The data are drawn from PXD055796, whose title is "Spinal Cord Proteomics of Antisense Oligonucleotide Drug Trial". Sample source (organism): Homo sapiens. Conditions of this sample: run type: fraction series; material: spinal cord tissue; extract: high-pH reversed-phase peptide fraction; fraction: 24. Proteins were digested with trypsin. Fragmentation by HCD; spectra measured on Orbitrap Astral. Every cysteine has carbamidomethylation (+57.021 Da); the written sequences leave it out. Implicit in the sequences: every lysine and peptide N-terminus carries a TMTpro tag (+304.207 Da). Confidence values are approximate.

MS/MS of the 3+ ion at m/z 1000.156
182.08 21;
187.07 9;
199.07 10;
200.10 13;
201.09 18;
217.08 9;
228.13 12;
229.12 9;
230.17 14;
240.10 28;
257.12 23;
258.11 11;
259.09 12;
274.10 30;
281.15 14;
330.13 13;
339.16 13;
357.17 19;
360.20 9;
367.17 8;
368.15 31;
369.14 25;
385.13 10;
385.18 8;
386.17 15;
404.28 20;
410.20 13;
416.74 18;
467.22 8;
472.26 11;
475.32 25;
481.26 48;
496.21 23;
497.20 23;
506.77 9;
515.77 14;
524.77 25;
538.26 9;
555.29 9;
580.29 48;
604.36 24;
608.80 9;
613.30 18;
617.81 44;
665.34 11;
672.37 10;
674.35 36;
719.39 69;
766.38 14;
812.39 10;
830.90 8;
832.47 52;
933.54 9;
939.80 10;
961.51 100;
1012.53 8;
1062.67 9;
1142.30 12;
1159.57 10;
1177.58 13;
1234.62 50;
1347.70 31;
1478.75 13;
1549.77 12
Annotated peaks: 182.08 -> y1; 281.15 -> y2; 404.28 -> b1; 475.32 -> b2; 604.36 -> b3; 719.39 -> b4; 832.47 -> b5; 961.51 -> b6; 1177.58 -> b8; 1234.62 -> b9; 1347.70 -> b10; 1478.75 -> b11; 1549.77 -> b12; 1159.57 -> b8-H2O; 274.10 -> internal-SEG; 330.13 -> internal-AEE; 339.16 -> internal-EVQ-H2O; 357.17 -> internal-EVQ; 368.15 -> internal-QQE-H2O; 385.18 -> internal-QQQ; 386.17 -> internal-QQE
Proposed peptide: VAEDLESEGLMAEEVQAVQQQEVY (prob. 99%)
PTMs: only the fixed ones
Elemental formula: C122[13C]7H205N29[15N]2O48S
Monoisotopic mass: 2997.4450 Da
Share of listed intensity explained: 46%
Backbone bonds with an ion: 13 of 23
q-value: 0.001
Measured neutral mass: 2997.446 Da
Stretches of unproven order: S7-E8, E13-E22